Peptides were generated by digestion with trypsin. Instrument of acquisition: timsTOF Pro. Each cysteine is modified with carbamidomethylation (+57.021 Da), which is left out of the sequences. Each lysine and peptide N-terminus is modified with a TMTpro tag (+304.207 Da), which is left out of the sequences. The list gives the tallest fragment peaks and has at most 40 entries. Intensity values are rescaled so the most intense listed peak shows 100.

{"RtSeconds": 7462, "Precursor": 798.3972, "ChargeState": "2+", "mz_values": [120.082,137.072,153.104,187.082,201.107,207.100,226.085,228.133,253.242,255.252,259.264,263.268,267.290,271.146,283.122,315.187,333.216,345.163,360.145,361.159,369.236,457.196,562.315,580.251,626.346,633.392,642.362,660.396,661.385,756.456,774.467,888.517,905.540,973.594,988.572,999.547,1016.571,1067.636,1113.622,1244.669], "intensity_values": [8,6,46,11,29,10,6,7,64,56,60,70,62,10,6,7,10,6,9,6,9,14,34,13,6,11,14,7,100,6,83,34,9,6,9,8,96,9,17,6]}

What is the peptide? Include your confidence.
* AGEVINQPMMMA	0.99

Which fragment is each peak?
562.32: b3
633.39: a4
661.39: b4
756.46: b5-18
774.47: b5
888.52: b6
988.57: a7
999.55: b7-17
1016.57: b7
1113.62: b8
1244.67: b9

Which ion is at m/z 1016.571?
The peak at m/z 1016.571 belongs to b7, i.e. the first 7 residues (AGEVINQ), charge 1+.